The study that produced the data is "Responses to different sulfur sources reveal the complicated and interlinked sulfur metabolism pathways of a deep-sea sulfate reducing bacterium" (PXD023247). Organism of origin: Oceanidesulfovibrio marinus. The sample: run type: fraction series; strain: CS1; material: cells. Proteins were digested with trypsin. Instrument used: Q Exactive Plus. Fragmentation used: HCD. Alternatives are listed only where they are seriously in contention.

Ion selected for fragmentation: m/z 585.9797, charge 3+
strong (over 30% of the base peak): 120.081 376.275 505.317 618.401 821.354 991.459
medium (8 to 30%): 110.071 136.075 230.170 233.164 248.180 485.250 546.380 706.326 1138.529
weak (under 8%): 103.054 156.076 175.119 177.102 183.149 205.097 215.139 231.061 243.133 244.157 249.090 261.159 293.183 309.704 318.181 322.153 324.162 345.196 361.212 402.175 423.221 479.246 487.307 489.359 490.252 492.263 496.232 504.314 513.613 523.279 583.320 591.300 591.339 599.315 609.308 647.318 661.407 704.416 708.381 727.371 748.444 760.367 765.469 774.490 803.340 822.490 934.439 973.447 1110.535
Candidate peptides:
* (+229.16)-METN(+0.98)DLGFIEK(+229.16) (confidence 0.99)
Modifications: a TMT 6/10/11-plex tag on the N-terminus, deamidation on N4 and a TMT 6/10/11-plex tag on K11
Precursor error: +0.4 ppm
Explained intensity: 78%
Bond coverage: 10 of 10
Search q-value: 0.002
Precursor neutral mass: 1754.917 Da
Matched peaks:
120.081: Imm-F
177.102: int(GF-CO)
205.097: int(GF)
215.139: int(IE-CO)
230.170: whole tag
231.061: int(N(+0.98)D)
233.164: int(FI-CO)
243.133: int(IE)
244.157: y2-H2O^2
261.159: int(FI)
309.704: y3^2
318.181: int(LGF)
361.212: b1
376.275: y1
487.307: y2-H2O
490.252: b2
505.317: y2
583.320: y8^2
591.300: b3
618.401: y3
706.326: b4
748.444: y4-NH3
765.469: y4
803.340: b5-H2O
821.354: b5
822.490: y5
934.439: b6
973.447: b7-H2O
991.459: b7
1110.535: a8
1138.529: b8